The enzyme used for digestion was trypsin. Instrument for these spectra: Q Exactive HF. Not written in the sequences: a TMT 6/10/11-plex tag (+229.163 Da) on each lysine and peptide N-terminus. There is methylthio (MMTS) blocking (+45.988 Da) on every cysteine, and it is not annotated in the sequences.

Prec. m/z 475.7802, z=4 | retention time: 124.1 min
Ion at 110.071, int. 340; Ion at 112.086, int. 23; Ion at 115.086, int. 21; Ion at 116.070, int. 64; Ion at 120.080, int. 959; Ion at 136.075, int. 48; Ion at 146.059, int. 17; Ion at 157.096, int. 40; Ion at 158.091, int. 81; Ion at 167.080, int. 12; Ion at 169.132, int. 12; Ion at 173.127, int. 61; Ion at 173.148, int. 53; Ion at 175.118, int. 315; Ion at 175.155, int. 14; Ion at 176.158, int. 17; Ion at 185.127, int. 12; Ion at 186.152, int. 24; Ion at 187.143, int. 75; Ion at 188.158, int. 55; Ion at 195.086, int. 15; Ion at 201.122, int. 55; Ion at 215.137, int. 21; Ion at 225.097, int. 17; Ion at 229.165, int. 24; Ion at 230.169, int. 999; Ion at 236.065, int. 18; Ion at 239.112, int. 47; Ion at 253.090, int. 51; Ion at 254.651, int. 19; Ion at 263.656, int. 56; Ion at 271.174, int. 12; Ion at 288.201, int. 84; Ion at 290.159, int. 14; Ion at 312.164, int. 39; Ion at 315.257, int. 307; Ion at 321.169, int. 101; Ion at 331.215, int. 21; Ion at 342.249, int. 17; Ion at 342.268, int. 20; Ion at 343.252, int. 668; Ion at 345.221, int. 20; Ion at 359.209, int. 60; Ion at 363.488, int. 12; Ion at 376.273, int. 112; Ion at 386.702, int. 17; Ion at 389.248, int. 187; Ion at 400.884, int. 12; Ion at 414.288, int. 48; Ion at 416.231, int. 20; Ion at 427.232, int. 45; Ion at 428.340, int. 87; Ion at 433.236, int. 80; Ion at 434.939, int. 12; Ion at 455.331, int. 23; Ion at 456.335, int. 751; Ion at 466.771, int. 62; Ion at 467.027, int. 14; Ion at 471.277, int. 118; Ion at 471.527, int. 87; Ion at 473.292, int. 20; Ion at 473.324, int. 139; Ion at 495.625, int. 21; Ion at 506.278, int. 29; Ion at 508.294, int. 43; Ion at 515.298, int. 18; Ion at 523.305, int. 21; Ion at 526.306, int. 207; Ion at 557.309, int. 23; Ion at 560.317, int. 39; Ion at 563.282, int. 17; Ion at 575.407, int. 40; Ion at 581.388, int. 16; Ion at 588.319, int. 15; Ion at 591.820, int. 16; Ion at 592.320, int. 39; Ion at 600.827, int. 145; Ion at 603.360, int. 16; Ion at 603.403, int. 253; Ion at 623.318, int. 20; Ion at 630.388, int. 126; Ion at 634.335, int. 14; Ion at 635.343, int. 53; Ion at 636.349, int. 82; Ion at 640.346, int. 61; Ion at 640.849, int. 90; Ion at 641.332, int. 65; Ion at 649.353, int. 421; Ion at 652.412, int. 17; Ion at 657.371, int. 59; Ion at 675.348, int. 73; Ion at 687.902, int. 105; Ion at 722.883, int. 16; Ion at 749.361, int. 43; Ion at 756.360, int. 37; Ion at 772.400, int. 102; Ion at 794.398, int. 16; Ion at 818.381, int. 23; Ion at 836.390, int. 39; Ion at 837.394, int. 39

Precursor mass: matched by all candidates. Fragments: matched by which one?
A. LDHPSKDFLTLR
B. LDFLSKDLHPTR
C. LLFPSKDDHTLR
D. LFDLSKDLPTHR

C, that is, LLFPSKDDHTLR. Matched b and y ions per candidate: 4 for A, 2 for B, 19 for C and 2 for D.

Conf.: firm
Ion assignments:
- 230.169: cleaved tag
- 120.080: imm F
- 456.335: b_2+
- 343.252: b_1+
- 649.353: y_9++
- 110.071: imm H
- 175.118: y_1+
- 315.257: a_1+
- 603.403: b_3+
- 526.306: y_4+
- 389.248: y_3+
- 600.827: y_8++
- 630.388: b_7++
- 471.277: prec-H2O++++
- 687.902: b_8++
- 772.400: int PSKDD
- 321.169: y_5++
- 640.849: y_9-H2O++ isotope
- 428.340: a_2+
- 471.527: prec-NH3++++
- 288.201: y_2+
- 158.091: y_1-NH3+
- 433.236: y_9+++
- 187.143: int TL-CO
- 675.348: int SKDD
- 641.332: y_5+
- 640.346: y_9-H2O++
- 657.371: int PSKD
- 263.656: y_4++
- 253.090: int DH
- 239.112: int HT
- 508.294: y_4-H2O+
- 575.407: a_3+
- 560.317: int SKD
- 312.164: y_5-H2O++
- 756.360: y_6+
- 112.086: imm R-NH3
- 557.309: y_7++
- 215.137: int TL
- 623.318: y_5-H2O+
- 473.292: int KD
- 254.651: y_4-H2O++
- 225.097: int DH-CO
- 591.820: y_8-H2O++
- 722.883: y_10++
- 588.319: int KDD
- 271.174: y_2-NH3+
- 400.884: y_8+++